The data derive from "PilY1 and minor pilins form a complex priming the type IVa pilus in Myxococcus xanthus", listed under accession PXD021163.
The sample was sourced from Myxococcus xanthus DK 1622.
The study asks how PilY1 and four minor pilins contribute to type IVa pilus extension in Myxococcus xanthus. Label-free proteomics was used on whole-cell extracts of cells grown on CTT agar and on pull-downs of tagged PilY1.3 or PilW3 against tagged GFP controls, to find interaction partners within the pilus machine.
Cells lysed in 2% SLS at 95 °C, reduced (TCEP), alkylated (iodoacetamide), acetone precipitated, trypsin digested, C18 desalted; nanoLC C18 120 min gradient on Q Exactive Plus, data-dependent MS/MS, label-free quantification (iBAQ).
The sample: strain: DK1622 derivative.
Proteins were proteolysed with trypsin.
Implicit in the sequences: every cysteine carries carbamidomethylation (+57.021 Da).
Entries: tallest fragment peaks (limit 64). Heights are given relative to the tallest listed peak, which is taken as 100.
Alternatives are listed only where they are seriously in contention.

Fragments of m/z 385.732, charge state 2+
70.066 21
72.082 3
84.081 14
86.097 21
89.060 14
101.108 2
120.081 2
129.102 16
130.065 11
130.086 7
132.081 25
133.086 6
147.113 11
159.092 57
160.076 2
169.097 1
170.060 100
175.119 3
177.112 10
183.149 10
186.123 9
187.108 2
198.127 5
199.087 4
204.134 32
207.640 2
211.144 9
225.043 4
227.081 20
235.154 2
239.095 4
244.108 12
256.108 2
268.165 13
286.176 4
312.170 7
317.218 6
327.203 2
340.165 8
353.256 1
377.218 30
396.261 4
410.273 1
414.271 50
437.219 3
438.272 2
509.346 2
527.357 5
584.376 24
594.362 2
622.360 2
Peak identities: y1 (147.113), y2 (204.134), y3 (317.218), y4 (414.271), y4²⁺ (207.640), y5 (527.357), y6 (584.376), b2 (244.108), y1-H2O (129.102), y1-NH3 (130.086), y2-H2O (186.123), y2-NH3 (187.108), y4-H2O (396.261), parent-NH3²⁺ (377.218), internal-LP-CO (183.149), internal-LP (211.144), internal-GLP (268.165), imm P (70.066), imm K-NH3 (84.081), imm L/I (86.097), imm K (101.108), imm W (159.092)
Candidate: WGLPLGK
ID confidence: firm
PTMs: none
Formula: C38H59N9O8
Explained intensity: 59%
Cleavages seen: 6 of 6
From protein: Beta-ketothiolase (bktB, Q1D003)
Location: 137-143
Species: Myxococcus xanthus